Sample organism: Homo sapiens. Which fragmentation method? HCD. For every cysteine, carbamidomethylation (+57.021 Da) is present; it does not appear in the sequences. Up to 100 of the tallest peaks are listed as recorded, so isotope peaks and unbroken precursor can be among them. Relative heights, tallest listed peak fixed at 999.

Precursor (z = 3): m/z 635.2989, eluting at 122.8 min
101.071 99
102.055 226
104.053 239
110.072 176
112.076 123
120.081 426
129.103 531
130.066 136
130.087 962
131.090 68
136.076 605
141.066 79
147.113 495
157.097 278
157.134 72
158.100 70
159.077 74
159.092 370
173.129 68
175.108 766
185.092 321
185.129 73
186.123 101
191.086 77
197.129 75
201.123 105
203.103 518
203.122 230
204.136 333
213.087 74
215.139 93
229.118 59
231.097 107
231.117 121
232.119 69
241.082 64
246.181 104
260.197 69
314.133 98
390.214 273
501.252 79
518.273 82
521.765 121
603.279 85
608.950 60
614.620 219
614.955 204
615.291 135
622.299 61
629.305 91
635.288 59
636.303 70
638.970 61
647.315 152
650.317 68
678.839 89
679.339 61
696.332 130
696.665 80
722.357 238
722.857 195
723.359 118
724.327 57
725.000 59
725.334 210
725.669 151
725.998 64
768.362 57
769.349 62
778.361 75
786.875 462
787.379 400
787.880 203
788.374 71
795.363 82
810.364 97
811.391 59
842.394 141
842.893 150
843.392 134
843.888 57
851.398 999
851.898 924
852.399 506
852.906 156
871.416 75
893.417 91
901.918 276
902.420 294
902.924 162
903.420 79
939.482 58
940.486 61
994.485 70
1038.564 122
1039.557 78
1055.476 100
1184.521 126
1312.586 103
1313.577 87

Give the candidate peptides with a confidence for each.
{"TTEESLRNYYEQWGK": "99%"}

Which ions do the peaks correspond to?
147.113 y1+, 204.136 y2+, 390.214 y3+, 518.273 y4+, 647.315 y5+, 622.299 y9++, 678.839 y10++, 722.357 y11++, 786.875 y12++, 851.398 y13++, 901.918 y14++, 203.103 b2+, 129.103 y1-H2O+, 130.087 y1-NH3+, 186.123 y2-H2O+, 501.252 y4-NH3+, 778.361 y12-NH3++, 842.394 y13-H2O++, 893.417 y14-NH3++, 185.092 b2-H2O+, 314.133 b3-H2O+, 175.108 a2+, 629.305 p-H2O+++, 173.129 internal-SL-CO, 201.123 internal-SL, 213.087 internal-TE-H2O, 231.097 internal-TE, 101.071 Q immonium, 102.055 E immonium, 136.076 Y immonium, 159.092 W immonium, 131.090 y1-NH3+ iso1, 679.339 y10++ iso1, 722.857 y11++ iso1, 723.359 y11++ iso2, 787.379 y12++ iso1, 787.880 y12++ iso2, 842.893 y13-H2O++ iso1, 843.392 y13-H2O++ iso2, 843.888 y13-H2O++ iso3, 851.898 y13++ iso1, 852.399 y13++ iso2, 852.906 y13++ iso3, 902.420 y14++ iso1, 902.924 y14++ iso2, 903.420 y14++ iso3

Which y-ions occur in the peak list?
y1, y2, y3, y4, y5, y9, y10, y11, y12, y13 and y14.

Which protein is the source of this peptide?
Heterogeneous nuclear ribonucleoproteins A2/B1 (HNRNPA2B1, P22626), residues 32 to 46.

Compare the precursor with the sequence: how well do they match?
The error is 0.0 ppm, given a calculated m/z of 635.2989.